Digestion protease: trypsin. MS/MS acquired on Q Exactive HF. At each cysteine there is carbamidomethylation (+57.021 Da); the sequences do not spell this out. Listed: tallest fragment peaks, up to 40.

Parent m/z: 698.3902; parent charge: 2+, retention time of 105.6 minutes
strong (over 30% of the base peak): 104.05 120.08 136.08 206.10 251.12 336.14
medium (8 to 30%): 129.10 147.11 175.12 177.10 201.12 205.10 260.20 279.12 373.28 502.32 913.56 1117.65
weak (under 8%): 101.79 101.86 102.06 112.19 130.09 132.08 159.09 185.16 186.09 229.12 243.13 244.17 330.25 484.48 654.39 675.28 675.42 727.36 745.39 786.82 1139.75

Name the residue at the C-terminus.
Lysine, i.e. K.

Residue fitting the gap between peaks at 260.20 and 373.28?
The observed gap, 113.08, agrees with the residue mass of leucine or isoleucine (L/I), 113.08.

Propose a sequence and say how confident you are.
  MFGFGQLIEILK	confident

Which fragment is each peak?
147.11 y1 +K, 260.20 y2 +L, 373.28 y3 +I, 502.32 y4 +E, 913.56 y8, 1117.65 y10 +GF, 279.12 b2 +MF, 336.14 b3 +G, 129.10 y1-H2O, 130.09 y1-NH3, 251.12 a2, 177.10 internal-FG-CO, 186.09 internal-GQ, 205.10 internal-FG, 243.13 internal-IE, 102.06 imm(E), 104.05 imm(M), 120.08 imm(F)

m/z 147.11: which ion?
The m/z 147.11 peak is y1, meaning the last residue (K), charge 1+.

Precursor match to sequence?
The calculated m/z equals 698.3889; accordingly, the error equals +1.9 ppm.

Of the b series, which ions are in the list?
b2 and b3.

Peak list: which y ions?
y1, y2, y3, y4, y8 and y10.